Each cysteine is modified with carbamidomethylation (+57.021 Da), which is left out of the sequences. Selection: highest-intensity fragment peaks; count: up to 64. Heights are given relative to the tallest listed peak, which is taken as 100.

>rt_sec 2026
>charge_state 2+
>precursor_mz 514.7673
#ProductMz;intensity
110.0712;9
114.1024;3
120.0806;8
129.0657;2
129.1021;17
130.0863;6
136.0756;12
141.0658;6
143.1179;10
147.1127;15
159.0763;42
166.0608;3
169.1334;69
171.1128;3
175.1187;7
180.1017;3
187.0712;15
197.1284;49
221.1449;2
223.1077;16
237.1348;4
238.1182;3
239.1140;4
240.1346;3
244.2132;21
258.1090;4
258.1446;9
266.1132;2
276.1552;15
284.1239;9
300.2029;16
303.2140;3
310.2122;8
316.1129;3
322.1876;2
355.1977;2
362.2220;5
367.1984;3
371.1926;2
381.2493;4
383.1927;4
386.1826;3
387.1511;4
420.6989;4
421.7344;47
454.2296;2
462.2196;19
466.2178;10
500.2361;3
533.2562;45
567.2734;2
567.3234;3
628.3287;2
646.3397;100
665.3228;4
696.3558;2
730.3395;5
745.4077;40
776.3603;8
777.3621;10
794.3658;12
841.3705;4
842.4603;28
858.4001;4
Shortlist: {"DAPVIAGEEK": 0.99}
Monoisotopic mass: 1027.5186 Da
Error: +1.4 ppm
Share of listed intensity explained: 72%
Backbone bonds with an ion: 7 of 9
Protein match: Small ribosomal subunit protein uS2 (EHI_081410, C4M5A0)
Protein's organism: Entamoeba histolytica
Measured neutral mass: 1027.520 Da
Order not fixed by the main ion series: D1-A2, G7-E8
What each peak is: {"y1 +K": 147.1127, "y2 +E": 276.1552, "y4 +GE": 462.2196, "y5 +A": 533.2562, "y6 +I": 646.3397, "y7 +V": 745.4077, "y8 +P": 842.4603, "y8++": 421.7344, "b2 +DA": 187.0712, "b3 +P": 284.1239, "b4 +V": 383.1927, "y1-H2O": 129.1021, "y1-NH3": 130.0863, "y2-H2O": 258.1446, "y6-H2O": 628.3287, "b3-H2O": 266.1132, "a2": 159.0763, "a4": 355.1977, "internal AG": 129.0657, "internal PV-CO": 169.1334, "internal PV": 197.1284, "internal AGE": 258.1090, "internal PVI": 310.2122, "internal GEE": 316.1129, "internal IAGE": 371.1926, "internal APVI": 381.2493, "internal AGEE": 387.1511}
Looks chimeric with: AVQYAEGYK, 2+, precursor 514.76. Ions: b2 171.1128, y3 367.1984, y5 567.2734, y6 730.3395, y7 858.4001

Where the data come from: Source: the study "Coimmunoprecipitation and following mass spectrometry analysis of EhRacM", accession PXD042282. Taxon: Entamoeba histolytica HM-1:IMSS. Recorded for this sample: strain: HM-1:IMSS; material: trophozoites; genotype: HA-EhRacM overexpression; treatment: DSP crosslinking; medium: BIS medium; extract: anti-HA co-immunoprecipitation eluate. Digestion of the proteins employed trypsin. Which instrument? Orbitrap Fusion Lumos.